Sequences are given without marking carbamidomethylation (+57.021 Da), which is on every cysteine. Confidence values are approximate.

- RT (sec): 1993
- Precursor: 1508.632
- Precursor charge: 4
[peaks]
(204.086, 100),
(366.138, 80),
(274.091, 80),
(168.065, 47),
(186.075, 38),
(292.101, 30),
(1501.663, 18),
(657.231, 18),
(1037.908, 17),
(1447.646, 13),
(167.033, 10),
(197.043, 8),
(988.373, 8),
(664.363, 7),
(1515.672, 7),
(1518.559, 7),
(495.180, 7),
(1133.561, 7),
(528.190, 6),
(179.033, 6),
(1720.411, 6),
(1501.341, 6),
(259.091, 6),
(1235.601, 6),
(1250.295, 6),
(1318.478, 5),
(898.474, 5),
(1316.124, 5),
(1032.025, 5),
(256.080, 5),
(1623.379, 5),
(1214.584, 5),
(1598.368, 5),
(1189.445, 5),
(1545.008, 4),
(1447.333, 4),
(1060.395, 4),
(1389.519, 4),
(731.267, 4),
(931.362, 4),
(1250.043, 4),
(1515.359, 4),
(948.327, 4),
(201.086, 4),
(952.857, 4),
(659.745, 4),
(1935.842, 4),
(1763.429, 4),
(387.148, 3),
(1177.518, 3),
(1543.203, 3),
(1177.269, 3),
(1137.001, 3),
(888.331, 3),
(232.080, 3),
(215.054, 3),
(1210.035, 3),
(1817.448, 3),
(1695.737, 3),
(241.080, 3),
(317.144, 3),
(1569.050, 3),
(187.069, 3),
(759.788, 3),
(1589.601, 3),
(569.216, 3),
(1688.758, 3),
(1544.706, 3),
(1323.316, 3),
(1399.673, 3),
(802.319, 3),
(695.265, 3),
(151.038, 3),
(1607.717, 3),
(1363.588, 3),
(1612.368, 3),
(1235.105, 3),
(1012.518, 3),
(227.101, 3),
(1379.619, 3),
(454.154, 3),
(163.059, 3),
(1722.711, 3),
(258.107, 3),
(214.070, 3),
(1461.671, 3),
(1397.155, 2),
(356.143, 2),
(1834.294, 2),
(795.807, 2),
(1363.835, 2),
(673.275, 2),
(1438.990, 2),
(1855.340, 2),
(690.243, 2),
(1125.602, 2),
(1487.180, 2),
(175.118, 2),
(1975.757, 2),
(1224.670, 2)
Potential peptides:
  REEEEEEEEEAEAGEEAVPEEEGPTVVLNPHPSLGYK + O-linked sugar of composition HexNAc2Hex2NeuAc4 (+1894.646 Da) (site open) 90%
Marked peaks: 664.36 -> y6; 898.47 -> y8; 1012.52 -> y9; 1125.60 -> y10; 1224.67 -> y11; 1032.03 -> y19(2+); 673.28 -> b5; 802.32 -> b6; 931.36 -> b7; 1060.40 -> b8; 1189.45 -> b9; 1318.48 -> b10; 659.75 -> b10(2+); 1389.52 -> b11; 695.27 -> b11(2+); 1518.56 -> b12; 759.79 -> b12(2+); 1589.60 -> b13; 888.33 -> b15(2+); 952.86 -> b16(2+); 1975.76 -> b17; 988.37 -> b17(2+); 1037.91 -> b18(2+); 168.07 -> HexNAc-2H2O oxonium; 186.08 -> HexNAc-H2O oxonium; 204.09 -> HexNAc oxonium; 274.09 -> NeuAc-H2O oxonium; 292.10 -> NeuAc oxonium; 366.14 -> HexHexNAc oxonium; 528.19 -> Hex2HexNAc oxonium; 657.23 -> HexHexNAcNeuAc oxonium; 1379.62 -> Y0(3+); 187.07 -> int. GE; 201.09 -> int. EA; 227.10 -> int. PE; 241.08 -> int. EE-18; 258.11 -> int. EAG; 259.09 -> int. EE; 356.14 -> int. PEE; 387.15 -> int. EAGE

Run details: Cleavage enzyme: trypsin. Fragmented using HCD.